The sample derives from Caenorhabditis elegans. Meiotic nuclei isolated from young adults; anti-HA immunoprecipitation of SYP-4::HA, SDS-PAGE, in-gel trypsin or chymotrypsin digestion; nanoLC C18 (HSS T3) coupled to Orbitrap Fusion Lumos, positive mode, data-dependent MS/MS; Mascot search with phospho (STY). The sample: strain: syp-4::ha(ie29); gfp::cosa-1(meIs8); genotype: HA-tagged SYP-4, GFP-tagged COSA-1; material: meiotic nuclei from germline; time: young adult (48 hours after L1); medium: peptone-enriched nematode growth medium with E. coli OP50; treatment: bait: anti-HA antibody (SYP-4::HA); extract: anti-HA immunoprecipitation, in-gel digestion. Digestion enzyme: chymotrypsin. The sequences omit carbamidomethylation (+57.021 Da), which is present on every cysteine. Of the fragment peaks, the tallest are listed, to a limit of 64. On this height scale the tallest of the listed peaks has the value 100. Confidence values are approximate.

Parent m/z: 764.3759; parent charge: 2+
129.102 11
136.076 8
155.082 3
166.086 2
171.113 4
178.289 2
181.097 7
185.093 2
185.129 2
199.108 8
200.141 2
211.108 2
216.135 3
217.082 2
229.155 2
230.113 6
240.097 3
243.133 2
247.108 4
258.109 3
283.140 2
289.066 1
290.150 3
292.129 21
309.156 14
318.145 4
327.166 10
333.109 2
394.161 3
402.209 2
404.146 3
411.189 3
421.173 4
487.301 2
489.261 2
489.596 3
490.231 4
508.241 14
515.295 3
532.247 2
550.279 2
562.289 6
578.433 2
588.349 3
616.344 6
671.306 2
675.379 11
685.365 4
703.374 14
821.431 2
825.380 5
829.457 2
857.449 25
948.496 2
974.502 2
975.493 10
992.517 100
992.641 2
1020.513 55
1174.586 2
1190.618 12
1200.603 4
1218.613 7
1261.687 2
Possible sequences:
1) RSGTITSPGYPTQY | 99%
Precursor mass error: +0.5 ppm; Share of listed intensity explained: 74%; Bonds covered: 8 of 13; Protein's organism: Caenorhabditis elegans; Neutral mass: 1526.737 Da; Termini: one end was not made by the enzyme
Matched peaks: y(3) = 411.19, y(4) = 508.24, y(5) = 671.31, y(7) = 825.38, b(4) = 402.21, b(5) = 515.30, b(6) = 616.34, b(7) = 703.37, b(9) = 857.45, b(10) = 1020.51, b(12) = 1218.61, y(2)-H2O = 292.13, y(3)-NH3 = 394.16, y(4)-H2O = 490.23, b(7)-H2O = 685.37, b(11)-H2O++ = 550.28, b(12)-H2O = 1200.60, a(5) = 487.30, a(6) = 588.35, a(7) = 675.38, a(9) = 829.46, a(10) = 992.52, a(12) = 1190.62, internal PTQ-H2O = 309.16, internal PGY = 318.15, internal PTQ = 327.17, immonium Y = 136.08